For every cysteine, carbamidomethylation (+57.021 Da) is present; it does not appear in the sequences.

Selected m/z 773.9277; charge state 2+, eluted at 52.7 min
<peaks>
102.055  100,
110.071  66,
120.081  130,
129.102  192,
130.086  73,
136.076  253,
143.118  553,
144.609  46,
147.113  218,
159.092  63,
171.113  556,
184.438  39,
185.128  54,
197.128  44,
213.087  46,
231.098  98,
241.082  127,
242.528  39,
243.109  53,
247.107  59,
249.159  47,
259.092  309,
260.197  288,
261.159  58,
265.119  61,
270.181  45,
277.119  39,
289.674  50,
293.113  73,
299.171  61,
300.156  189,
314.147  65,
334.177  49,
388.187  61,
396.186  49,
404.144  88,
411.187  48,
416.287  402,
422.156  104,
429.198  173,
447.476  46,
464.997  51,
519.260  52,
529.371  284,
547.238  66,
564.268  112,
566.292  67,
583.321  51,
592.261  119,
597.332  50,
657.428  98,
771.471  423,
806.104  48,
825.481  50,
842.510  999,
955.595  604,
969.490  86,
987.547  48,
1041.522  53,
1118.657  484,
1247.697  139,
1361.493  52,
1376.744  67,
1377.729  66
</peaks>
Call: GLEEYLANQLGVLK
Conf.: 99%
Modifications: none
Error: +0.4 ppm
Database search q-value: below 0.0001
Residues whose order the peaks leave open: G1-L2, G11-V12
Ion assignments:
  102.055 E immonium
  129.102 y1-H2O
  130.086 y1-NH3
  136.076 Y immonium
  143.118 a2
  147.113 y1
  171.113 b2
  185.128 LA internal
  231.098 EE-CO internal
  241.082 EE-H2O internal
  243.109 NQ internal
  259.092 EE internal
  260.197 y2
  265.119 EY-CO internal
  270.181 LGV internal
  293.113 EY internal
  299.171 LAN internal
  300.156 b3
  314.147 ANQ internal
  404.144 EEY-H2O internal
  411.187 b4-H2O
  416.287 y4
  422.156 EEY internal
  429.198 b4
  529.371 y5
  564.268 a5
  592.261 b5
  657.428 y6
  771.471 y7
  825.481 y8-NH3
  842.510 y8
  955.595 y9
  1118.657 y10
  1247.697 y11
  1376.744 y12

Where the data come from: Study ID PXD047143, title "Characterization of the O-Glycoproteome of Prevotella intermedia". Species sampled: Prevotella intermedia ATCC 25611 = DSM 20706. Experimental condition: strain: ATCC 25611. Proteolysis: trypsin. The measurements were made on Orbitrap Fusion Lumos.